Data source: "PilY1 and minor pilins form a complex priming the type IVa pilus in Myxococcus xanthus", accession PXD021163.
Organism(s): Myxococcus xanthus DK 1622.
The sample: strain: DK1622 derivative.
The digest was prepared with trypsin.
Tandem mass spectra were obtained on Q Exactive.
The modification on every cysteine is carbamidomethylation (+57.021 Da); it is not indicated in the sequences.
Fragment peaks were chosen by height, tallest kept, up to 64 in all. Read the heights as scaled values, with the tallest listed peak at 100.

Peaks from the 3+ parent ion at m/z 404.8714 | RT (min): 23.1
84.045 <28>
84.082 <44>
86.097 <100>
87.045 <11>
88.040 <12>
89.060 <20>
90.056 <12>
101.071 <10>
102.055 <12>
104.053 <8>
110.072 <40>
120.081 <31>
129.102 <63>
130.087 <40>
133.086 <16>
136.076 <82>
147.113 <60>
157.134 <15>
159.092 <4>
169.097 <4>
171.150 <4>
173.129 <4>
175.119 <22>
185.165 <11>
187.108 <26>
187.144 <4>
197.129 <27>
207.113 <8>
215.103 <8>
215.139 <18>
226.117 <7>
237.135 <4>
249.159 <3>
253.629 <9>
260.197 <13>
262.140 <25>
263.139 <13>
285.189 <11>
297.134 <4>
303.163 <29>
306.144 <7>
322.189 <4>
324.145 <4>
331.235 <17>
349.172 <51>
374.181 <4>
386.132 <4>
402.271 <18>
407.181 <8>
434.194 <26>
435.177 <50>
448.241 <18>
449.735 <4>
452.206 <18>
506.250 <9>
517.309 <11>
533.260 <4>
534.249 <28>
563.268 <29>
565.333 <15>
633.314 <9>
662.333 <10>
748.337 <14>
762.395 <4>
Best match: QWHVVDVSDK (almost certain, 99%)
Elemental formula: C54H81N15O17
Monoisotopic mass: 1211.5935 Da
Precursor error: -0.9 ppm
Cleavages seen: 8 of 9
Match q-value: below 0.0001
Protein: Large ribosomal subunit protein uL13 (rplM, Q1DAU5)
Taxon: Myxococcus xanthus
Observed mass: 1211.592 Da
Peak labels:
147.113 → y1
262.140 → y2
349.172 → y3
448.241 → y4
563.268 → y5
662.333 → y6
449.735 → y8++
452.206 → b3
129.102 → y1-H2O
130.087 → y1-NH3
297.134 → b2-H2O
434.194 → b3-H2O
435.177 → b3-NH3
533.260 → b4-H2O
534.249 → b4-NH3
633.314 → b5-NH3
748.337 → b6-NH3
374.181 → b6-H2O++
101.071 → a1
84.045 → Imm-Q-NH3
84.082 → Imm-K-NH3
88.040 → Imm-D
110.072 → Imm-H
159.092 → Imm-W